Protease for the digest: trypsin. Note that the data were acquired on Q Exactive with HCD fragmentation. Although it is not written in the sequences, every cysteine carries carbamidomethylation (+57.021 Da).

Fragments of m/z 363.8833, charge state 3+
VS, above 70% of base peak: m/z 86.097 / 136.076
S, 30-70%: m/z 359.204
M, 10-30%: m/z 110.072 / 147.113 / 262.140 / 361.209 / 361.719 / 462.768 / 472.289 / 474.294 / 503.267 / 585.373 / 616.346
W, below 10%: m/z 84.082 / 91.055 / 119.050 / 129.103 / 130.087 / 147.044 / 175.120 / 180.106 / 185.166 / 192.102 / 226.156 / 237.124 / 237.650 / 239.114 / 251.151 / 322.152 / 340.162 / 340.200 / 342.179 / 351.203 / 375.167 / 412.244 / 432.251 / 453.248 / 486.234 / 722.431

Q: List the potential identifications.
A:
- KPNYLIVDK | very strong, 99%

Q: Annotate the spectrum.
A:
  147.113 y1 +K
  262.140 y2 +D
  361.209 y3 +V
  474.294 y4 +I
  237.650 y4++
  226.156 b2 +KP
  340.200 b3 +N
  503.267 b4 +Y
  616.346 b5 +L
  129.103 y1-H2O
  130.087 y1-NH3
  486.234 b4-NH3
  375.167 internal PNY
  84.082 K-NH3 immonium
  86.097 L/I immonium
  136.076 Y immonium

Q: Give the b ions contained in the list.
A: b2, b3, b4 and b5.

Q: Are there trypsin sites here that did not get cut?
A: Missed sites: 0.

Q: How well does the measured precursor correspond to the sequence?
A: Using the theoretical m/z of 363.8816, one obtains an error of +4.6 ppm.

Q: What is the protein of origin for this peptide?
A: Probable V-type proton ATPase subunit F (vha-9, Q23680), residues 35 to 43.